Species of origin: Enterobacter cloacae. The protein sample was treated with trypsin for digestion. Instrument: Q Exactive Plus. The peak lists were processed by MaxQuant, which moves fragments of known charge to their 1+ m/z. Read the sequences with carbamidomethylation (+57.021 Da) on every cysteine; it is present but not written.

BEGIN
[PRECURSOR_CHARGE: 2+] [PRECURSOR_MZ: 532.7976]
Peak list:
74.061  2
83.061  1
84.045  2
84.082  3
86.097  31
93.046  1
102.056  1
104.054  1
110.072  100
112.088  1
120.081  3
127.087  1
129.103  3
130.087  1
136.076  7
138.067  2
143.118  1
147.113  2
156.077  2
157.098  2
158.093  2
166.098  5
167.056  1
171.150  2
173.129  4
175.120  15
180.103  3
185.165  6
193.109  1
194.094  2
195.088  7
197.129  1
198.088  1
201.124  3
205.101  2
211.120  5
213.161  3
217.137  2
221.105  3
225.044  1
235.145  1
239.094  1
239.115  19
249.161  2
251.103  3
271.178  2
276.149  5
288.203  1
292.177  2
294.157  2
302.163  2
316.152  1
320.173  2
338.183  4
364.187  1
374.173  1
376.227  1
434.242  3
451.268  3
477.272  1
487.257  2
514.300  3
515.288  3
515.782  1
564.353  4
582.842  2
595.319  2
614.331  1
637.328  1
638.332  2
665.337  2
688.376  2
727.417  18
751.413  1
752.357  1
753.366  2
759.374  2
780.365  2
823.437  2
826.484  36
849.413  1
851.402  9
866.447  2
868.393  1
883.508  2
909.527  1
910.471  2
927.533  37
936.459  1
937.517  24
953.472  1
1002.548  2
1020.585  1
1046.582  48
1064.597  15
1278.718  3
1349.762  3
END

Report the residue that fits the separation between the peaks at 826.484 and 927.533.
A gap of 101.049 fits threonine (T), residue mass 101.048.

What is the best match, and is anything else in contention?
1. HTVYLYIR (prob. 99%)

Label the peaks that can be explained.
immonium T = 74.061 | immonium L/I = 86.097 | immonium H = 110.072 | immonium R-NH3 = 112.088 | immonium Y = 136.076 | y1-NH3 = 158.093 | internal TV-CO = 173.129 | y1 = 175.120 | internal TV = 201.124 | a2 = 211.120 | b2-H2O = 221.105 | b2 = 239.115 | y2-NH3 = 271.178 | y2 = 288.203 | b3-H2O = 320.173 | b3 = 338.183 | internal TVY = 364.187 | internal VYL = 376.227 | y3-NH3 = 434.242 | y3 = 451.268 | internal TVYL = 477.272 | y4 = 564.353 | b5 = 614.331 | y5 = 727.417 | y6 = 826.484 | y7-H2O = 909.527 | y7 = 927.533 | precursor = 1064.597

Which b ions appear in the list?
b2, b3 and b5.

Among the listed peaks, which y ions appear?
y1, y2, y3, y4, y5, y6 and y7.

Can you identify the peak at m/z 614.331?
m/z 614.331 corresponds to b5, i.e. the first 5 residues (HTVYL), charge 1+.